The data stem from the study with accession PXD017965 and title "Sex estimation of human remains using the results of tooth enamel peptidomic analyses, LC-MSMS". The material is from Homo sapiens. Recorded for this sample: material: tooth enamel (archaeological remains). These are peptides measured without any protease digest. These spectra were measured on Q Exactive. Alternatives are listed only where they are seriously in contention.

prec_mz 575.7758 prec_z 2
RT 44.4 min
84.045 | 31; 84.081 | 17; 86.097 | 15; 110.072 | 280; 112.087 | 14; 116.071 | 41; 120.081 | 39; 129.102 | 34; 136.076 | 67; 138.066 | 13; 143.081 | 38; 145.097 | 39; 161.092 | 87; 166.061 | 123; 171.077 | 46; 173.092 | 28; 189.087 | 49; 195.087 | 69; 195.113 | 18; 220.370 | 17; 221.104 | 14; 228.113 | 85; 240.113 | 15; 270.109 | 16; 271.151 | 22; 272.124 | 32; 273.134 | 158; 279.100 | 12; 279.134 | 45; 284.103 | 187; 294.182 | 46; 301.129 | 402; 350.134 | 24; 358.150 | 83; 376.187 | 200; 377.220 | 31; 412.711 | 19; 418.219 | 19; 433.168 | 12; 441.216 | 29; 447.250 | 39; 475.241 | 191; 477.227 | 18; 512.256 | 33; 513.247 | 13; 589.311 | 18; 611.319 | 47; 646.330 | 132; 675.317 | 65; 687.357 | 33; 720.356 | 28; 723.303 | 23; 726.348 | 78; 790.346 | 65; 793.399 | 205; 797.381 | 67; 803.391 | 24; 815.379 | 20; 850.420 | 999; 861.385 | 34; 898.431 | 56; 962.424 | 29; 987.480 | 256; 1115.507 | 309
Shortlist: {"YHGFGGRPPY": "99%"}
Molecular formula: C55H71N15O13
Precursor error: +1.3 ppm
Matched intensity: 57%
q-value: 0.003
Neutral mass: 1149.537 Da
Order not shown by the fragments: G6-R7, P9-Y10
Identified fragments:
| m/z | ion |
|---|---|
| 110.072 | immonium H |
| 112.087 | immonium R-NH3 |
| 120.081 | immonium F |
| 136.076 | immonium Y |
| 195.087 | internal HG |
| 195.113 | internal PP |
| 271.151 | internal GGR |
| 273.134 | a2 |
| 279.134 | y2 |
| 301.129 | b2 |
| 358.150 | b3 |
| 376.187 | y3 |
| 418.219 | internal FGGR |
| 589.311 | y5 |
| 646.330 | y6 |
| 793.399 | y7 |
| 850.420 | y8 |
| 987.480 | y9 |